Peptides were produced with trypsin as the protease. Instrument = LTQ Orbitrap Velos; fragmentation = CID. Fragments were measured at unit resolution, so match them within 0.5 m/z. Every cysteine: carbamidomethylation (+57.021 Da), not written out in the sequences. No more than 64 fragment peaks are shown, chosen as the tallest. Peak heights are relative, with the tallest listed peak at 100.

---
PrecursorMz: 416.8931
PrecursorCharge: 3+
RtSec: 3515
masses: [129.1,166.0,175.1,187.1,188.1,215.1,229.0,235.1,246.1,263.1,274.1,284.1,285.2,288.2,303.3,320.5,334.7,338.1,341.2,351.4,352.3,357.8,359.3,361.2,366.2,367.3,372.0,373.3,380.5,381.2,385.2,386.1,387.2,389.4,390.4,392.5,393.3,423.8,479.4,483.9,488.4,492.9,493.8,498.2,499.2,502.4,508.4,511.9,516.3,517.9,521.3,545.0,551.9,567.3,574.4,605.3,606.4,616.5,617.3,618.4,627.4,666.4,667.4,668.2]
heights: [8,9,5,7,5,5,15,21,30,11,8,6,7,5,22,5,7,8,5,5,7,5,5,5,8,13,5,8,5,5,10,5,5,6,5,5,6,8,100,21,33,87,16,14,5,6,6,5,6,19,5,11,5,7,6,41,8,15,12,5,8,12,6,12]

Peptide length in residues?
It has 10 residues.

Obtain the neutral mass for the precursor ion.
1247.657 Da, calculated as (m/z − 1.00728) × 3.

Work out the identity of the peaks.
393.3 -> y3+ | 508.4 -> y4+ | 605.3 -> y5+ | 303.3 -> y5++ | 367.3 -> y6++ | 423.8 -> y7++ | 488.4 -> y8++ | 545.0 -> y9++ | 274.1 -> b2+ | 516.3 -> b4+ | 229.0 -> y2-NH3+ | 479.4 -> y8-H2O++ | 385.2 -> b3-H2O+ | 498.2 -> b4-H2O+ | 246.1 -> y2+ or a2+ | 499.2 -> b4-H2O+ 13C | 606.4 -> y5+ 13C

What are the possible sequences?
CIELKPDFVK (99%)

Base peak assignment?
That peak, m/z 479.4, is y8-H2O++: the last 8 residues (ELKPDFVK), charge 2+ after loss of water.

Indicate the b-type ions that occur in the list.
b2 and b4.